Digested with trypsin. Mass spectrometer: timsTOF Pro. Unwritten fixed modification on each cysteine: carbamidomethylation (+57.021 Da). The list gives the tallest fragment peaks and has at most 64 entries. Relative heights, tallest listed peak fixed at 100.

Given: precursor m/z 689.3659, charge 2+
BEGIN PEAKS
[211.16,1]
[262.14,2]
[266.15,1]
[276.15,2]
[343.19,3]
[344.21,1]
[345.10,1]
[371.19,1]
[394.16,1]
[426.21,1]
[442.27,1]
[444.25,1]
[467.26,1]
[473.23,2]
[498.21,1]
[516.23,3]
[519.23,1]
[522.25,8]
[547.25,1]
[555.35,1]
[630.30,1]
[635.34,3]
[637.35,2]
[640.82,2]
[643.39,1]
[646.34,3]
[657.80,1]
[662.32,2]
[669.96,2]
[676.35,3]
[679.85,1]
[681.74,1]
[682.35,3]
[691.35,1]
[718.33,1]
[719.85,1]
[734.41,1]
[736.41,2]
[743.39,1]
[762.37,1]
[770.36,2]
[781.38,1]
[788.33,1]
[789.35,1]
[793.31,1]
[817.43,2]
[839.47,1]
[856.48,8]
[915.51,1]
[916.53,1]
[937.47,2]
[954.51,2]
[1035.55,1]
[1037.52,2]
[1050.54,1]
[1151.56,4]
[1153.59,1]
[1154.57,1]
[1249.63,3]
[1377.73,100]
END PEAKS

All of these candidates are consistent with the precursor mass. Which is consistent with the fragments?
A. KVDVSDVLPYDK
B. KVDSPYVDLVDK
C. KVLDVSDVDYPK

A, that is, KVDVSDVLPYDK. b and y ions matched to peaks: 10 for A, 4 for B and 4 for C.

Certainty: very strong, 99%
Ion assignments: prec at 1377.73, y4 at 522.25, b8 at 856.48, y11 at 1249.63, b3 at 343.19, y5 at 635.34, y2 at 262.14, y6 at 734.41, b4 at 442.27, b7 at 743.39, y9 at 1035.55